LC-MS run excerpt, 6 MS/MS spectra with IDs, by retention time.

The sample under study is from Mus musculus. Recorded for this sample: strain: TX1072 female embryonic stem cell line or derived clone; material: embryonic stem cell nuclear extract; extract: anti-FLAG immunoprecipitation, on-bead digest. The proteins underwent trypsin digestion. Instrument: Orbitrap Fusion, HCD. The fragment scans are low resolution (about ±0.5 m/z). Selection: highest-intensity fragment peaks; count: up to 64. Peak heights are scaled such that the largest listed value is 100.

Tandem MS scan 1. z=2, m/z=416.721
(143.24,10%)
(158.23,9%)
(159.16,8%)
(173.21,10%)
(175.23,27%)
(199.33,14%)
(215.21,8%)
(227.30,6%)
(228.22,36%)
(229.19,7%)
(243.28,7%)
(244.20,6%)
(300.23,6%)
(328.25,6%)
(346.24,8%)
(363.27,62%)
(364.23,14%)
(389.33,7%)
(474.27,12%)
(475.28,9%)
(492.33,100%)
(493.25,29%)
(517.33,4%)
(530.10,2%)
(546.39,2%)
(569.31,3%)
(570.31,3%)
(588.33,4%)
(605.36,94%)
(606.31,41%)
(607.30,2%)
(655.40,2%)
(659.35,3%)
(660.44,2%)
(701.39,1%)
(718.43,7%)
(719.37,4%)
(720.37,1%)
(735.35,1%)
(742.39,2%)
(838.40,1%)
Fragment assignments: y1-NH3 at 158.23; y1 at 175.23; b3 at 228.22; y3-NH3 at 346.24; y3 at 363.27; y3 M+1 at 364.23; y4-H2O at 474.27; y4 at 492.33; y4 M+1 at 493.25; y5-NH3 at 588.33; y5 at 605.36; y5 M+1 at 606.31; y6-NH3 at 701.39; y6 at 718.43; y6 M+1 at 719.37
Top hit: GGLLEGMR [0.99]

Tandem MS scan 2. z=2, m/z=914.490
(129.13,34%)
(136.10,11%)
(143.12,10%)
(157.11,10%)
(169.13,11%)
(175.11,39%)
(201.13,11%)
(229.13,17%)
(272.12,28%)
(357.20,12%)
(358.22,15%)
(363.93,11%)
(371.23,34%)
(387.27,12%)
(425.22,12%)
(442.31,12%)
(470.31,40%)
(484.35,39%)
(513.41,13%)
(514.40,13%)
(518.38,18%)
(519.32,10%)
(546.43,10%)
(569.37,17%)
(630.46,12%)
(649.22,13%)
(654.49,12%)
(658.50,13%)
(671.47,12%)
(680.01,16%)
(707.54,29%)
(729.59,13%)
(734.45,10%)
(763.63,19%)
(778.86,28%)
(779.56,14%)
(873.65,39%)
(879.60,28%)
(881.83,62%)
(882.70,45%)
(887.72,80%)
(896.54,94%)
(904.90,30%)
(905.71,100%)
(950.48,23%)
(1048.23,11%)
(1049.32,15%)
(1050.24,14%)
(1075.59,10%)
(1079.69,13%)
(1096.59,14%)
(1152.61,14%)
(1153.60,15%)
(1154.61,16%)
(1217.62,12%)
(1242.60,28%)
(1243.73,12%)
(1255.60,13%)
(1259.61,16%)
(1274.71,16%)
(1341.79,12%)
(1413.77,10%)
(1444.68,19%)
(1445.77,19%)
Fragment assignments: immonium Y at 136.10; b2 at 143.12; y1-H2O at 157.11; y1 at 175.11; b3 at 272.12; b4 at 371.23; a5 at 442.31; b5 at 470.31; y9^2 at 484.35; b6 at 569.37; y11^2 at 630.46; y6-NH3 at 654.49; y6 at 671.47; y12^2 at 680.01; y13^2 at 729.59; b14^2 at 734.45; y8 at 896.54; precursor-H2O^2 at 905.71; y10 at 1096.59; y11 at 1259.61
Top hit: AAEVVVYEAPQPGRVSR [0.99]

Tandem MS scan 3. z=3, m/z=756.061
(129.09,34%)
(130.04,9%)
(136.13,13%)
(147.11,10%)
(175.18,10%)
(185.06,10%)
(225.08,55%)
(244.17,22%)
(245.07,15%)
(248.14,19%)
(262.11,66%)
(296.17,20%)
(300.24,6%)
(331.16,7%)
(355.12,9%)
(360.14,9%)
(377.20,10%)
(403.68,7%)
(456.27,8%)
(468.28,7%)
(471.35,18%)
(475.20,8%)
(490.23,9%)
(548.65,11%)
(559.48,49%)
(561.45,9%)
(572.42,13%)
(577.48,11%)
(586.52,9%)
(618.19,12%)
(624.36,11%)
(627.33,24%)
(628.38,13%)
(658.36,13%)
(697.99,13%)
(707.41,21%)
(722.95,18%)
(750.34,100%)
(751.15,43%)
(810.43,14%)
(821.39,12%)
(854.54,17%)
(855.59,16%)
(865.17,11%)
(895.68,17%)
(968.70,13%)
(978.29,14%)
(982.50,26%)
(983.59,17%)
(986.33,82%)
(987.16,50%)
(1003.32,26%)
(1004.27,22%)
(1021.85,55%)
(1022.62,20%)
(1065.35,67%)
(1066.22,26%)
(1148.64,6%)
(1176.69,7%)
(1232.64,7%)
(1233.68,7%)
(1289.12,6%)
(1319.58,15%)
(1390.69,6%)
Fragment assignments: y1 at 175.18; b2 at 225.08; y2-H2O at 244.17; y2 at 262.11; b3 at 296.17; y3-NH3 at 360.14; y3 at 377.20; y4 at 490.23; b11-H2O^2 at 577.48; b11^2 at 586.52; y5 at 627.33; y5 M+1 at 628.38; b13-H2O^2 or b19^3 at 697.99; precursor-H2O^3 at 750.34; y7 at 854.54; y8 at 982.50; y8 M+1 at 983.59; y17^2 at 986.33; b18^2 at 1003.32; y18^2 at 1021.85; y19^2 at 1065.35; y10 at 1232.64; y10 M+1 at 1233.68; y11 at 1319.58; y12 at 1390.69
Top hit: HSAPEQLLASHLQQVHLDSR [0.99]

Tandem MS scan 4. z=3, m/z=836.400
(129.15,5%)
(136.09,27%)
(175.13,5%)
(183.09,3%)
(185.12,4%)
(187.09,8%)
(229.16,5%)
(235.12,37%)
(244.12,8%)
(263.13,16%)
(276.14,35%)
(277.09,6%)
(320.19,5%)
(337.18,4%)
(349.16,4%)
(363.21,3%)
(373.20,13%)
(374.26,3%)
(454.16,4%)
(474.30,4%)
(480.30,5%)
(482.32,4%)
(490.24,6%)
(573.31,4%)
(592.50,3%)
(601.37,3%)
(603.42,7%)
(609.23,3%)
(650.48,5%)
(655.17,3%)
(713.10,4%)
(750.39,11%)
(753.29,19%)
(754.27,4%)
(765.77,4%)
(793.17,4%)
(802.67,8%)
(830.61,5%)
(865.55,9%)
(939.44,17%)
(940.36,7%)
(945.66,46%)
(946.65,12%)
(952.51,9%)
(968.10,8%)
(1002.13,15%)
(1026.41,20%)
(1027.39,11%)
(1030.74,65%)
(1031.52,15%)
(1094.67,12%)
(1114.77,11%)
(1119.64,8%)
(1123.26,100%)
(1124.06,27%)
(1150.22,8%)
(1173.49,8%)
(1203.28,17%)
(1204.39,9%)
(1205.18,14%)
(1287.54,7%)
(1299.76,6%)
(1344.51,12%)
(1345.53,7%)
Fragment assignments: immonium Y at 136.09; y1 at 175.13; a2 at 235.12; b2 at 263.13; y2 at 276.14; b3 at 320.19; y3-H2O at 373.20; y3-H2O M+1 at 374.26; y4 at 490.24; b6-NH3 at 601.37; y5 at 603.42; b13^2 at 713.10; y6 at 750.39; y7 at 865.55; y16^2 at 945.66; y8 at 952.51; y17^2 at 1002.13; y18^2 at 1030.74; y19^2 at 1094.67; y20^2 at 1123.26
Top hit: VYGQGLSEGRTFEMSDFIVDTR [0.99]

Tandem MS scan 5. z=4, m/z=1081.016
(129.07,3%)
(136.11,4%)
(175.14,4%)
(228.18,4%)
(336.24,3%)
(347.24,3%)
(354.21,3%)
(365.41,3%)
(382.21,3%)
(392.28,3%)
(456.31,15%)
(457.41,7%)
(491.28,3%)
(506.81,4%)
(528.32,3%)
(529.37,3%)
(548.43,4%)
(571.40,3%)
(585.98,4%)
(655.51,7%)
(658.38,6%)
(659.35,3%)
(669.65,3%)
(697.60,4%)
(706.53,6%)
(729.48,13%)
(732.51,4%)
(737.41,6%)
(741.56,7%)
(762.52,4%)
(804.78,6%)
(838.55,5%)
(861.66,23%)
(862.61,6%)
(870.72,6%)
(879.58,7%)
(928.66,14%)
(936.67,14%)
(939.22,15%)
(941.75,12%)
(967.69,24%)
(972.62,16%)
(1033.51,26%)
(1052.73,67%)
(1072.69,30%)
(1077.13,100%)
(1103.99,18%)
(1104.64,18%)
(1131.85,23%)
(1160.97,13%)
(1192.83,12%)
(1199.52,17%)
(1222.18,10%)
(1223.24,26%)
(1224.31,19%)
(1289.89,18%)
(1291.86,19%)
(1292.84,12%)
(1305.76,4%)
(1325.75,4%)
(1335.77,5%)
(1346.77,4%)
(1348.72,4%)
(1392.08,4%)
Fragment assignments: y1 at 175.14; y7^2 at 365.41; y4 at 456.31; b9^2 at 506.81; y10^2 at 529.37; y5 at 571.40; y11^2 at 585.98; y6 at 658.38; y6 M+1 at 659.35; y7 at 729.48; y24^3 or b16-H2O^2 at 861.66; b16^2 at 870.72; b17^2 at 939.22; b26^3 at 941.75; y29^3 at 1033.51; y31^3 at 1103.99; b31^3 at 1131.85; b32^3 at 1160.97; b34^3 at 1222.18; y23^2 at 1223.24; y24^2 at 1291.86
Top hit: DERATLLNVPDLSDSIHSANASERDDISEIQSLASDHSGR [0.90]

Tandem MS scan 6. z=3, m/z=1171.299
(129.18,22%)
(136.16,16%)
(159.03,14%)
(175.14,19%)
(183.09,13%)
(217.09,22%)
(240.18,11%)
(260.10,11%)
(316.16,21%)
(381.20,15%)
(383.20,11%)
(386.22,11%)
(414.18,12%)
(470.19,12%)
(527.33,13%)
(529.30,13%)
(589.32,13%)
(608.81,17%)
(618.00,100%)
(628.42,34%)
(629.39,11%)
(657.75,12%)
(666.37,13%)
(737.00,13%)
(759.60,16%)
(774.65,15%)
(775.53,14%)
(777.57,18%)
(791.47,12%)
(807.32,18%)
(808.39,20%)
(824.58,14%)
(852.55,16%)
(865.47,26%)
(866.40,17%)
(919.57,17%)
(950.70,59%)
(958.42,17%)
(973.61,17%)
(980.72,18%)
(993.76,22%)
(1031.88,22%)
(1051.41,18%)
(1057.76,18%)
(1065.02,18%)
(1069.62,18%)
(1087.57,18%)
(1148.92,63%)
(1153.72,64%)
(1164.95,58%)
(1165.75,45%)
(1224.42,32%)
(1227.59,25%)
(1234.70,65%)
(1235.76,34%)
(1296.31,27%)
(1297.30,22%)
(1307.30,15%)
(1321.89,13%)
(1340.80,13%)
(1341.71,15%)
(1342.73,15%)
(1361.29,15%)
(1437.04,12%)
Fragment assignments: y1-H2O at 129.18; immonium Y at 136.16; y2-NH3 at 217.09; b3-H2O at 240.18; a5 at 386.22; b5 at 414.18; b6 at 527.33; y5 at 529.30; y12^2 at 618.00; y15^2 at 759.60; y8 at 852.55; y19^2 at 950.70; y28^3 at 958.42; y23-H2O^2 at 1153.72; y12 at 1234.70; y12 M+1 at 1235.76; y28^2 at 1437.04
Top hit: GSLGVLLGGDYRVEPVPSTPSPVPPSTPLLSAHSK [0.90]